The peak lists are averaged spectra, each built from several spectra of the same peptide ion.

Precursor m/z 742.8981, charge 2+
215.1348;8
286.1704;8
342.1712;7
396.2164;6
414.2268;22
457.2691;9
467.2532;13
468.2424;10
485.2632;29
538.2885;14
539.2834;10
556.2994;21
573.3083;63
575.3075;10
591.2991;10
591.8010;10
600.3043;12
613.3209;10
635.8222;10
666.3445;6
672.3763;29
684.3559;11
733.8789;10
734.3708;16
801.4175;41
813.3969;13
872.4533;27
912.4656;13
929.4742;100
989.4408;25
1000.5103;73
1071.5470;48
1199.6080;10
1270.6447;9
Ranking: {"TLAQAAGAEVPMVAR": "firm, 99%"}
Modified residues: none
Formula: C63H109N19O20S
Theoretical neutral mass: 1483.7817 Da
Share of listed intensity explained: 95%
Backbone bonds with an ion: 9 of 14
Assigned peaks: 215.1348 = b2, 286.1704 = b3, 342.1712 = AQAA internal, 396.2164 = b4-H2O, 414.2268 = b4, 457.2691 = a5, 467.2532 = b5-H2O, 468.2424 = b5-NH3, 485.2632 = b5, 538.2885 = b6-H2O, 539.2834 = b6-H2O M+1, 556.2994 = b6, 573.3083 = y5, 591.2991 = y12-H2O^2+, 591.8010 = y12-H2O^2+ M+1, 600.3043 = y12^2+, 613.3209 = b7, 635.8222 = y13^2+, 666.3445 = b8-H2O, 672.3763 = y6, 684.3559 = b8, 733.8789 = prec-H2O^2+, 734.3708 = prec-NH3^2+, 801.4175 = y7, 813.3969 = b9, 872.4533 = y8, 912.4656 = b10, 929.4742 = y9, 1000.5103 = y10, 1071.5470 = y11, 1199.6080 = y12, 1270.6447 = y13

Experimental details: organism=Zea mays. Fragmentation technique: CID.